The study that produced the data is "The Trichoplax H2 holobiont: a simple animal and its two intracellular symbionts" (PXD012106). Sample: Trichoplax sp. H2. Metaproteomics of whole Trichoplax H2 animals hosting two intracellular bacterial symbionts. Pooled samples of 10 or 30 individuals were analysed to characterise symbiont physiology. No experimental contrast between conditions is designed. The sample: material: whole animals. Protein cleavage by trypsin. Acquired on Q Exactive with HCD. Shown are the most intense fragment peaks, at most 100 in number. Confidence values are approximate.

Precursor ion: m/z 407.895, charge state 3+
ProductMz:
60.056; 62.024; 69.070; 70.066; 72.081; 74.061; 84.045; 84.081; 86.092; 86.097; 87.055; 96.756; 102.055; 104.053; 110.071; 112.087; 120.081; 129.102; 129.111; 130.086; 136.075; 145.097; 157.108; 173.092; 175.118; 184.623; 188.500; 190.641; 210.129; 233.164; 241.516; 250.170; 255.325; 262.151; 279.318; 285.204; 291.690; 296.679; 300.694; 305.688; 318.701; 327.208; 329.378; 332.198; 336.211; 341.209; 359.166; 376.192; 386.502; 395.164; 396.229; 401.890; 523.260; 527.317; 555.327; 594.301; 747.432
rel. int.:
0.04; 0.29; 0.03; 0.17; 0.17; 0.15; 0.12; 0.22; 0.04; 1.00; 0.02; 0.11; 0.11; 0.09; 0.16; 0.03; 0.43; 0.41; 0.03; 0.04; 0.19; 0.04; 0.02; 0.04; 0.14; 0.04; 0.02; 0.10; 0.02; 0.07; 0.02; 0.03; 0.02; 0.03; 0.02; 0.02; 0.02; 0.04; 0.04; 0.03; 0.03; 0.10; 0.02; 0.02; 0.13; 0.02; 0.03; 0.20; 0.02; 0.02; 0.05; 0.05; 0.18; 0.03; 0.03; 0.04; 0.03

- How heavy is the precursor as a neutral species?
  Neutral mass: 1220.663 Da; formula: (m/z − 1.00728) × 3.

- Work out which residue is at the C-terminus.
  That is arginine (R).

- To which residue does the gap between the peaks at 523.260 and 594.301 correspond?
  The gap amounts to 71.041; the matching residue is alanine (A) at residue mass 71.037.

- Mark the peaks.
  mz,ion
74.061,immonium T
84.045,immonium E-H2O
84.081,immonium K-NH3
86.097,immonium L/I
87.055,immonium N
102.055,immonium E
112.087,immonium R-NH3
120.081,immonium F
145.097,int TA-CO
157.108,y1-H2O
173.092,int TA
175.118,y1
190.641,b3-H2O²⁺
262.151,y2
285.204,b2
305.688,b5-H2O²⁺
341.209,b6-H2O²⁺
359.166,y3-NH3
376.192,y3
401.890,p-H2O³⁺
523.260,y4
594.301,y5

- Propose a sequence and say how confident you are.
  RKLETAFNSR
Est. probability: 99%

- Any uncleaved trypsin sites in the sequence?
  2 left uncut: after R1 and K2.

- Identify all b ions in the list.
  b2.

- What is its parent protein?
  Peptidase M3A/M3B catalytic domain-containing protein (TRIADDRAFT_22587, B3RQH1, Trichoplax adhaerens), residues 223 to 232.